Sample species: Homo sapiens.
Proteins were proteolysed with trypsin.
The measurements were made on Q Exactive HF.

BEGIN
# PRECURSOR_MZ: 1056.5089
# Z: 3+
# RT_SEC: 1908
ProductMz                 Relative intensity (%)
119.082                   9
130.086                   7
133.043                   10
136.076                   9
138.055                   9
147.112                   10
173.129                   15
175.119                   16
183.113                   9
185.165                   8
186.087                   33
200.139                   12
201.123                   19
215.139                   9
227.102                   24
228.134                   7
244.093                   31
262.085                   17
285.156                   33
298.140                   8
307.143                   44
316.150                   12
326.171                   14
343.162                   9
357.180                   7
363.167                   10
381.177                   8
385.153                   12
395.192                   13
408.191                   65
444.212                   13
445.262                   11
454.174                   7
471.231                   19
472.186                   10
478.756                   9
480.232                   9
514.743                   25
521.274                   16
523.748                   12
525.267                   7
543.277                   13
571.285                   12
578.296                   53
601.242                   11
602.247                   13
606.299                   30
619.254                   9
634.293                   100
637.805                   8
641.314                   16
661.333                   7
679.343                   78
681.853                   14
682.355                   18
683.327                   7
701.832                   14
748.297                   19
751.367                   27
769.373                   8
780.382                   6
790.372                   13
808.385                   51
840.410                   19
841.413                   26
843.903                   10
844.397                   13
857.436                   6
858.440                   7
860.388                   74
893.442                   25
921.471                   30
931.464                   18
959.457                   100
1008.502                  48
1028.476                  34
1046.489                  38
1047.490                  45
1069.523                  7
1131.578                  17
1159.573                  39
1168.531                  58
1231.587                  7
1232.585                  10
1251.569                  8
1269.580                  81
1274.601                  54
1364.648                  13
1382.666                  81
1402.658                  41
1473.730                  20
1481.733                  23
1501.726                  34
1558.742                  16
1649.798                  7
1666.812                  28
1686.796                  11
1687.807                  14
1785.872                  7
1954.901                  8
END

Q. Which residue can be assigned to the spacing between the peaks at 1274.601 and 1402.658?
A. The two peaks differ by 128.057; this matches glutamine (Q), residue mass 128.059.

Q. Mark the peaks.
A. y1 +K 147.112, y2 +C[Carbamidomethyl] 307.143, y3 +T 408.191, y4 +L 521.274, y5 +G 578.296, y6 +T 679.343, y7 +E 808.385, y8 +L 921.471, y9 +S 1008.502, y10 +C[Carbamidomethyl] 1168.531, y11 +T 1269.580, y12 +L 1382.666, y13 +V 1481.733, y15 +GQ 1666.812, b4 471.231, b5 +Y 634.293, b7 +PE 860.388, b8 +V 959.457, b8++ 480.232, b9 +S 1046.489, b9++ 523.748, b10 +I 1159.573, b11 +D 1274.601, b11++ 637.805, b12 +Q 1402.658, b12++ 701.832, b13 +V 1501.726, b13++ 751.367, b14 +G 1558.742, b15 +Q 1686.796, b15++ 843.903, b16 +V 1785.872, b16++ 893.442, y1-NH3 130.086, y6-H2O 661.333, y7-H2O 790.372, y11-H2O 1251.569, y12-H2O 1364.648, y12-NH3++ 683.327, y15-NH3 1649.798, b9-H2O 1028.476, b9-H2O++ 514.743, b10-H2O++ 571.285, a5 606.299, a8 931.464, a10 1131.578, a13 1473.730, int(SI-CO) 173.129, int(SI-H2O) 183.113, int(GQ) 186.087, int(QV-CO) 200.139, int(SI) 201.123, int(LT) 215.139, int(PE) 227.102, int(QV) 228.134, int(EN) 244.093, int(TC[Carbamidomethyl]) 262.085, int(QVG) 285.156, int(EVS-H2O) 298.140, int(EVS) 316.150, int(PEV) 326.171, int(DQV) 343.162, int(PEVSID) 641.314, imm C(cam) 133.043, imm Y 136.076, b15++ 13C 844.397, b9 13C 1047.490, b15 13C 1687.807

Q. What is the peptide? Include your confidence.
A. RAENYPEVSIDQVGQVLTC[Carbamidomethyl]SLETGLTC[Carbamidomethyl]K
Posterior probability: 0.90
Also possible: none close